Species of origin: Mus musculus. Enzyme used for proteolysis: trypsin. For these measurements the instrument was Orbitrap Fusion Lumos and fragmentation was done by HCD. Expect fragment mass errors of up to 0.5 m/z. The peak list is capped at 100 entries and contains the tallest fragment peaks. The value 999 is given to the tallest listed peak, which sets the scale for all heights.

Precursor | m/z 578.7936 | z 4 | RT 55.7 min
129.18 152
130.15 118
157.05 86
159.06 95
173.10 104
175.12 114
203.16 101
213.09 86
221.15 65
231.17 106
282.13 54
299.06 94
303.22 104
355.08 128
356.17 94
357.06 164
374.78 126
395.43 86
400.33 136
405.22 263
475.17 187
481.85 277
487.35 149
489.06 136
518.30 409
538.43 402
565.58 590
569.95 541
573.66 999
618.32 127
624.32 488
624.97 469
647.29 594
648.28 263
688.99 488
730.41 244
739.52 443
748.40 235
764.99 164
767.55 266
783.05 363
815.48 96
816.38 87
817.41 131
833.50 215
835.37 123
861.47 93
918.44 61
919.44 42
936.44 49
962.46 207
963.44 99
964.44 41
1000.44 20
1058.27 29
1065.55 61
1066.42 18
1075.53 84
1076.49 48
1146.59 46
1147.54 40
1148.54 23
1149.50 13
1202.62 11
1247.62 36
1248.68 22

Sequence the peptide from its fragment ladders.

Precursor: m/z 578.7936; charge: 4+; neutral mass: 2311.145 Da.

The y series goes from the C-terminus, and its starting value is water plus a proton (19.018):
y1 175.12: +156.10 = R
y2 303.22: +128.10 = K/Q
y4 618.32: +315.10 = maybe E + W; order not shown
y6 861.47: +243.15 = maybe D + K/Q, or E + N, or G + W, or R + S; order not shown
y7 962.46: +100.99 = T
y8 1075.53: +113.07 = L/I
y9 1146.59: +71.06 = A
y10 1247.62: +101.03 = T
Delta (MH+ - last y): 1064.53 = an open gap

b series, read from the N-terminus, beginning at a proton (1.007):
b? 405.22: +404.21 = an open gap
b? 518.30: +113.08 = L/I
b? 647.29: +128.99 = E
b? 748.40: +101.11 = T
b? 835.37: +86.97 = S
b? 936.44: +101.07 = T
b? 1065.55: +129.11 = E

Reading, N- to C-terminus: <404.21>LETSTETALT<243.15><315.10>(K/Q)R (unresolved stretches are given as masses). Any L could be I.

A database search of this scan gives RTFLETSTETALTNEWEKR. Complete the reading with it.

- RTF: calculated 404.217, observed 404.21
- NE: calculated 243.086, observed 243.15
- WE: calculated 315.122, observed 315.10
Peptide mass: 2311.144 Da (calculated).

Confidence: 99%
Fragment annotation:
y(9)^2	573.66
b(5)	647.29
y(10)^2	624.32
y(11)^2	688.99
y(12)^2	739.52
b(4)	518.30
y(8)^2	538.43
y(13)^2	783.05
y(7)^2	481.85
b(5) isotope	648.28
b(3)	405.22
b(6)	748.40
y(14)^2	833.50
y(7)	962.46
a(1)	129.18
b(7)-H2O	817.41
y(4)	618.32
b(6)^2	374.78
b(7)	835.37
y(1)	175.12
y(2)	303.22
b(3)^2	203.16
y(7) isotope	963.44
immonium W	159.06
y(6)	861.47
y(1)-H2O	157.05
y(8)	1075.53
b(9)	1065.55
b(8)-H2O	918.44
b(8)	936.44
y(8) isotope	1076.49
y(9)	1146.59
y(9) isotope	1147.54
y(10)	1247.62
y(10) isotope	1248.68
b(9) isotope	1066.42